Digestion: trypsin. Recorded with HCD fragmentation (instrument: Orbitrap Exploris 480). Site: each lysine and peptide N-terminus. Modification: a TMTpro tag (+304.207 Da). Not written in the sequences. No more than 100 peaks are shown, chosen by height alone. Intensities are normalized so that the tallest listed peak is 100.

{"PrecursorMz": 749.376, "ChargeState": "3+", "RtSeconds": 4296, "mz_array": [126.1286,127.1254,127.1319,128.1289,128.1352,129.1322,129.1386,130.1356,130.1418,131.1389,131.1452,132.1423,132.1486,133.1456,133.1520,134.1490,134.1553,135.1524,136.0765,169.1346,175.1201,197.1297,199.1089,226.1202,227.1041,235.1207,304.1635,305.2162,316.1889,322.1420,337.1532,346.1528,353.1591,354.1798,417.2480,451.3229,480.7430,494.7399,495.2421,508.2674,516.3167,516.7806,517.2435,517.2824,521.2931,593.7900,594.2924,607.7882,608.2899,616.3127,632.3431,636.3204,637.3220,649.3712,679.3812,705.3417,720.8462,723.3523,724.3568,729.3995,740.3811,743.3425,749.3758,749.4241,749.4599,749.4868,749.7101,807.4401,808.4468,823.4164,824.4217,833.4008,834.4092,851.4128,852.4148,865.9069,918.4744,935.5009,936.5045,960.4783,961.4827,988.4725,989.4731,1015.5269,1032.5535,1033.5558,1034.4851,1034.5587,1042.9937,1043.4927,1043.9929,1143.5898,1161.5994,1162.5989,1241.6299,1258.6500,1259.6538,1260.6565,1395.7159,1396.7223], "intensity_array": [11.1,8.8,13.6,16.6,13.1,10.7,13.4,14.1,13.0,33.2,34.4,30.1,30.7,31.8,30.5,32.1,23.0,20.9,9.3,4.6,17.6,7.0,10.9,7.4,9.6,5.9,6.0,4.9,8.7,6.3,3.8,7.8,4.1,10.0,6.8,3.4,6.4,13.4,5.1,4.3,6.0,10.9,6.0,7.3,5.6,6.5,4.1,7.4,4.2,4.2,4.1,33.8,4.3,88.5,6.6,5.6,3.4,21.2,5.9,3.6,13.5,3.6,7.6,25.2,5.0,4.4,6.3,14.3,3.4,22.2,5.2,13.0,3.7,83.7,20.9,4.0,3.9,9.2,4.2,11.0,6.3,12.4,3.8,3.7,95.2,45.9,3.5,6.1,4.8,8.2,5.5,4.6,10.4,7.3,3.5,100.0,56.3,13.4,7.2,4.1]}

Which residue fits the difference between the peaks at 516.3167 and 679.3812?
The two peaks differ by 163.0645; this matches tyrosine (Y), residue mass 163.0633.

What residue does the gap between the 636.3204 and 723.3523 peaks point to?
For a gap of 87.0319, the match is serine (S), with residue mass 87.0320.

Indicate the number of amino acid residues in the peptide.
The peptide is 16 residues long.

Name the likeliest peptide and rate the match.
SEDSQHPEPQQYVLER (very strong)

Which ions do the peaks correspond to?
175.1201 is y1, 304.1635 is y2, 417.2480 is y3, 516.3167 is y4, 679.3812 is y5, 807.4401 is y6, 935.5009 is y7, 1032.5535 is y8, 516.7806 is y8^2, 1161.5994 is y9, 1258.6500 is y10, 1395.7159 is y11, 521.2931 is b2, 636.3204 is b3, 723.3523 is b4, 851.4128 is b5, 988.4725 is b6, 494.7399 is b6^2, 607.7882 is b8^2, 865.9069 is b12^2, 918.4744 is y7-NH3, 1015.5269 is y8-NH3, 508.2674 is y8-NH3^2, 1143.5898 is y9-H2O, 1241.6299 is y10-NH3, 705.3417 is b4-H2O, 833.4008 is b5-H2O, 823.4164 is a5, 960.4783 is a6, 749.3758 is p^3, 199.1089 is internal-PE-CO, 226.1202 is internal-PQ, 227.1041 is internal-PE, 235.1207 is internal-HP, 353.1591 is internal-SQH, 354.1798 is internal-PQQ, 517.2435 is internal-PQQY, 616.3127 is internal-PQQYV, 729.3995 is internal-PQQYVL, 743.3425 is internal-PEPQQY, 136.0765 is Y immonium, 305.2162 is cleaved tag, 126.1286 is tag reporter, 127.1254 is tag reporter, 127.1319 is tag reporter, 128.1289 is tag reporter, 128.1352 is tag reporter, 129.1322 is tag reporter, 129.1386 is tag reporter, 130.1356 is tag reporter, 130.1418 is tag reporter, 131.1389 is tag reporter, 131.1452 is tag reporter, 132.1423 is tag reporter, 132.1486 is tag reporter, 133.1456 is tag reporter, 133.1520 is tag reporter, 134.1490 is tag reporter, 134.1553 is tag reporter, 135.1524 is tag reporter, 495.2421 is b6^2+i, 517.2824 is y8^2+i, 608.2899 is b8^2+i, 637.3220 is b3+i, 724.3568 is b4+i, 808.4468 is y6+i, 824.4217 is a5+i, 834.4092 is b5-H2O+i, 852.4148 is b5+i, 936.5045 is y7+i, 961.4827 is a6+i, 989.4731 is b6+i, 1033.5558 is y8+i, 1034.5587 is y8+2i, 1162.5989 is y9+i, 1259.6538 is y10+i, 1260.6565 is y10+2i, 1396.7223 is y11+i

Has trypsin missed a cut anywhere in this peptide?
Zero.

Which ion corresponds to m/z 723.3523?
At m/z 723.3523: b4, corresponding to the first 4 residues (SEDS), charge 1+.

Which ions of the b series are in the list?
b2, b3, b4, b5, b6, b8 and b12.